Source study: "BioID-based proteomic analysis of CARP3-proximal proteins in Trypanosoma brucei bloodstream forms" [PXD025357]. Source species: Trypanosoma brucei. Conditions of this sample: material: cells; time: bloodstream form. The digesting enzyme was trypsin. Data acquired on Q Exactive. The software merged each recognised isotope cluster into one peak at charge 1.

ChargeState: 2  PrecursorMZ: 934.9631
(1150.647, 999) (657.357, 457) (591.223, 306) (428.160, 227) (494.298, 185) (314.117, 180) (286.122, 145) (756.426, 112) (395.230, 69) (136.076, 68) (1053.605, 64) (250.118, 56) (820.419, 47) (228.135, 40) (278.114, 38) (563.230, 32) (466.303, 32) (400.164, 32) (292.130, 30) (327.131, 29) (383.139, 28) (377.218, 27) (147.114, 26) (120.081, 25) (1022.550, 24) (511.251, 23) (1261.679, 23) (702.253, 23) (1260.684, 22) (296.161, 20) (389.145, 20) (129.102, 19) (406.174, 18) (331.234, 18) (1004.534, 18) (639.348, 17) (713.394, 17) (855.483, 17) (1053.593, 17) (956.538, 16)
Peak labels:
1150.647,y12
657.357,y7
591.223,b5
428.160,b4
494.298,int PPTVV
314.117,b3
286.122,a3
756.426,y8
395.230,int PPTV
136.076,imm Y
250.118,int NY-CO
228.135,int IN
278.114,int NY
563.230,a5
400.164,a4
292.130,int YQ
327.131,int PGGD
147.114,y1
511.251,int PGGDLA
1261.679,y13-NH3
702.253,b6-NH3
1260.684,y13-H2O
296.161,int PPT
129.102,y1-H2O
406.174,int NYQ
331.234,y3
639.348,y7-H2O
1053.593,y11
956.538,y10
Call: C(+39.99)GINYQPPTVVPGGDLAK
Reliability: 70%
Measured neutral mass: 1867.912 Da